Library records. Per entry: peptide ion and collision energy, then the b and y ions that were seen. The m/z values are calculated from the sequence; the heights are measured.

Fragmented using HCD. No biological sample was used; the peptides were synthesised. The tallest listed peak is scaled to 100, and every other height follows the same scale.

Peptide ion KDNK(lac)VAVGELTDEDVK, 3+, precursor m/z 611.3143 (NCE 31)
147.1128,54% (y1);
244.1292,25% (b2);
246.1812,24% (y2);
329.1819,16% (b5²⁺);
353.6663,6% (y6²⁺);
358.1721,3% (b3);
361.2082,23% (y3);
364.7005,15% (b6²⁺);
410.2083,5% (y7²⁺);
414.2347,2% (b7²⁺);
490.2508,7% (y4);
503.2404,6% (y9²⁺);
558.2882,35% (b4);
605.2777,31% (y5);
657.3566,25% (b5);
671.8461,3% (b12²⁺);
706.3254,55% (y6);
728.3937,100% (b6);
819.4094,30% (y7);
827.4622,14% (b7);
884.4836,13% (b8);
1005.4735,52% (y9);
1013.5262,35% (b9);
1104.5419,4% (y10);
1126.6102,1% (b10)

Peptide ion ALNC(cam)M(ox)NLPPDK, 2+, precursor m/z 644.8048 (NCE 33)
147.1128,22% (y1);
185.1284,10% (b2);
262.1397,5% (y2);
299.1714,4% (b3);
359.1925,24% (y3);
456.2453,100% (y4);
569.3293,3% (y5);
683.3723,4% (y6);
830.4077,5% (y7)

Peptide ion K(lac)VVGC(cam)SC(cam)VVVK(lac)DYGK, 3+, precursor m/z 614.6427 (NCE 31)
147.1128,20% (y1);
204.1343,23% (y2);
300.1918,39% (b2);
341.6740,6% (y5²⁺);
367.1976,44% (y3);
391.2082,18% (y6²⁺);
399.2602,23% (b3);
440.7424,7% (y7²⁺);
456.2816,8% (b4);
482.2245,49% (y4);
490.2766,6% (y8²⁺);
613.8079,7% (y10²⁺);
616.3123,1% (b5);
682.3406,83% (y5);
703.3444,7% (b6);
781.4091,100% (y6);
848.4077,23% (b14²⁺);
880.4775,88% (y7);
979.5459,19% (y8)

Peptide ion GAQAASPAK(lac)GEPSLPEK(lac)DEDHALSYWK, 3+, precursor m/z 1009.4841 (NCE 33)
129.0659,28% (b2);
147.1128,32% (y1);
257.1244,82% (b3);
328.1616,62% (b4);
333.1921,36% (y2);
399.1987,35% (b5);
486.2307,31% (b6);
496.2554,18% (y3);
583.2834,33% (b7);
583.2875,33% (y4);
696.3715,22% (y5);
767.4086,18% (y6);
845.3914,68% (y13²⁺);
904.4676,47% (y7);
993.9758,40% (y16²⁺);
1019.4945,19% (y8);
1148.5371,21% (y9);
1263.5641,22% (y10);
1271.1108,26% (y21²⁺);
1689.7755,100% (y13);
1986.9443,33% (y16)

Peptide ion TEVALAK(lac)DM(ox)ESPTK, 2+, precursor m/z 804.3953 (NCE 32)
147.1128,15% (y1);
231.0975,100% (b2);
248.1605,7% (y2);
330.1660,53% (b3);
345.2133,28% (y3);
401.2031,42% (b4);
412.1787,1% (y7²⁺);
432.2453,14% (y4);
512.2368,1% (y8²⁺);
514.2871,7% (b5);
547.7554,1% (y9²⁺);
561.2878,5% (y5);
585.3243,3% (b6);
604.2974,10% (y10²⁺);
639.8159,2% (y11²⁺);
689.3502,6% (y12²⁺);
708.3232,8% (y6);
823.3502,24% (y7);
1023.4663,27% (y8);
1047.5027,1% (b9);
1094.5034,46% (y9);
1207.5875,28% (y10);
1278.6246,23% (y11);
1377.6930,11% (y12)